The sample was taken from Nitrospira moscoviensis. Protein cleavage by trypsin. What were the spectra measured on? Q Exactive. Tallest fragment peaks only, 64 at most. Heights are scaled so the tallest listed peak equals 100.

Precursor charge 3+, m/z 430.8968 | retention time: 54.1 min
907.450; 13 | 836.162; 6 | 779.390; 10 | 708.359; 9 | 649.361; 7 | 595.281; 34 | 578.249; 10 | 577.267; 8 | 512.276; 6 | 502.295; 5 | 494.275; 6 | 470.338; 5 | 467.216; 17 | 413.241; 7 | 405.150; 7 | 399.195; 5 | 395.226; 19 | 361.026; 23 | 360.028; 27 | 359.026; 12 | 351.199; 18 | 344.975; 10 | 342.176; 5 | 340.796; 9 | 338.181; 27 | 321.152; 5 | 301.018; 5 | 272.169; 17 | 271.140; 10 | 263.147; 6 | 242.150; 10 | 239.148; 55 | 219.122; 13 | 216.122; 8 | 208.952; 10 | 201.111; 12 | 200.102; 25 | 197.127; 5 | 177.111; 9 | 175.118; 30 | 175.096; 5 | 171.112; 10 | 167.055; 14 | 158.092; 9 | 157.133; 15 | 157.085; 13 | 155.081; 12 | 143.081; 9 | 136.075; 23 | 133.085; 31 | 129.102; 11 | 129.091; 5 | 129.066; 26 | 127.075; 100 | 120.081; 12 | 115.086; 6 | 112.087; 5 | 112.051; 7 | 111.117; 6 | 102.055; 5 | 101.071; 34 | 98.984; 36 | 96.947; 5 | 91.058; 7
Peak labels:
y1 +R: 175.118
y2 +Y: 338.181
y3 +E: 467.216
y4 +Q: 595.281
y5 +I: 708.359
y6 +A: 779.390
y8 +GA: 907.450
b2 +GA: 129.066
b3 +A: 200.102
b4 +A: 271.140
b7 +LGA: 512.276
y1-NH3: 158.092
y2-NH3: 321.152
y4-H2O: 577.267
y4-NH3: 578.249
b7-H2O: 494.275
a2: 101.071
int(ALG): 242.150
Imm-E: 102.055
Imm-R-NH3: 112.087
Imm-Y: 136.075
Proposed sequence: GAAALGAAIQEYR
Chance of being right: 0.99
PTMs: none
Error: -3.3 ppm
Share of listed intensity explained: 35%
Cleavages seen: 10 of 12
Protein: Uncharacterized protein (NITMOv2_1130, A0A0K2G9B3)
Protein positions: 73-85
Precursor neutral mass: 1289.669 Da